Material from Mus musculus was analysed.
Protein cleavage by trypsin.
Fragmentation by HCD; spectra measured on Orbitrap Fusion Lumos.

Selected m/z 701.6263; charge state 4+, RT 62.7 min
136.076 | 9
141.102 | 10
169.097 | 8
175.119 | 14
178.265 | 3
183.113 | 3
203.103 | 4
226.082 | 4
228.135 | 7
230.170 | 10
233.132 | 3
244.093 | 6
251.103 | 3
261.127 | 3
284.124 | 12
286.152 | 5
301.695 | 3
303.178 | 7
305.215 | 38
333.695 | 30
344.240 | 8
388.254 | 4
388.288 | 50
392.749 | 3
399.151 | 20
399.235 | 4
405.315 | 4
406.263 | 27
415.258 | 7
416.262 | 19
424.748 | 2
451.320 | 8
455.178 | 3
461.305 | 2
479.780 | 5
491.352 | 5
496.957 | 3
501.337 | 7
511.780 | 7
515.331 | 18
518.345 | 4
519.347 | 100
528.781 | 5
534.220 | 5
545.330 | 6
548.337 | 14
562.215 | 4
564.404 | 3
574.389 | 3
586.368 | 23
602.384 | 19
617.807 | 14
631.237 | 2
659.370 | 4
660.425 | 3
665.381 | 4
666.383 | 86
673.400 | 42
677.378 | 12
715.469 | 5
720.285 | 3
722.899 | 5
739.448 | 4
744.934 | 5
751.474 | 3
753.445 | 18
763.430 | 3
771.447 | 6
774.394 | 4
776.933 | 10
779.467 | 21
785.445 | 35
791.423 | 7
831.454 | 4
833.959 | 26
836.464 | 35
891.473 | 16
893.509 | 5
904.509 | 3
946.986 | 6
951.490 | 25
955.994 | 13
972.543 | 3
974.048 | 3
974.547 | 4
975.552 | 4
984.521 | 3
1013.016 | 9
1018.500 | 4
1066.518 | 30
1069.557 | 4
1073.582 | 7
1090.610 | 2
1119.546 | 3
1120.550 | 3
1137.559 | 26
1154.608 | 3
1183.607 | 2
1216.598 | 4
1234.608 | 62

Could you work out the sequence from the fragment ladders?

The precursor at m/z 701.6263, charge 4+, has a neutral mass of 2802.476 Da.

In the y series, reading runs from the C-terminus and begins at water plus a proton (19.018):
y1 175.119: +156.101 = R
y2 303.178: +128.059 = Q
y3 416.262: +113.084 = L/I
y4 515.331: +99.069 = V
y5 586.368: +71.037 = A
y6 673.400: +87.032 = S
y7 836.464: +163.064 = Y
y8 951.490: +115.026 = D
y9 1066.518: +115.028 = D
y11 1234.608: +168.090 = a gap that could be A + P
Step from the last y ion to MH+: 1568.88 = a stretch of undetermined residues

In the b series, reading runs from the N-terminus and begins at a proton (1.007):
b1 406.263: +405.256 = T with the terminal +304.21
b2 519.347: +113.084 = L/I
b3 666.383: +147.036 = M(+15.99)
b4 779.467: +113.084 = L/I
b5 893.509: +114.042 = N

Joining the ladders at b 893.509 and y 1234.608: 676.37 = a stretch of undetermined residues

What the steps support is (+304.21)-TLM(+15.99)LN[676.37][168.090]DDYSAVLQR; they leave the rest open. L is written for L/I.

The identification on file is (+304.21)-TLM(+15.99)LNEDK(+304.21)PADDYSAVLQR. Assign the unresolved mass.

676.37 = EDK(+304.21) (calculated 676.372)
168.090 = PA (calculated 168.090)
Its calculated mass is 2802.472 Da, and the precursor gives 2802.476.

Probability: 0.99
Labelled peaks: y1 175.119, y2 303.178, y3 416.262, y4 515.331, y5 586.368, y6 673.400, y7 836.464, y8 951.490, y9 1066.518, y11 1234.608, y11++ 617.807, y13++ 891.473, y14++ 955.994, y15++ 1013.016, y16++ 1069.557, b1 406.263, b2 519.347, b3 666.383, b4 779.467, b5 893.509, b8++ 785.445, b12++ 984.521, y2-NH3 286.152, y3-NH3 399.235, y11-H2O 1216.598, y14-H2O++ 946.986, b2-H2O 501.337, b3-CH4SO 602.384, b4-CH4SO 715.469, b7-CH4SO 1073.582, b7-NH3 1120.550, b8-NH3++ 776.933, a2 491.352, a4 751.474, internal PA-CO 141.102, internal PA 169.097, internal NE-H2O 226.082, internal LN 228.135, internal LM(+15.99)-CO 233.132, internal NE 244.093, internal YS 251.103, internal LM(+15.99) 261.127, internal PAD 284.124, internal PADD 399.151, internal DK(+304.21) 548.337, internal PADDY 562.215, internal EDK(+304.21)-H2O 659.370, internal EDK(+304.21) 677.378, internal NEDK(+304.21) 791.423, immonium Y 136.076, tag ion 305.215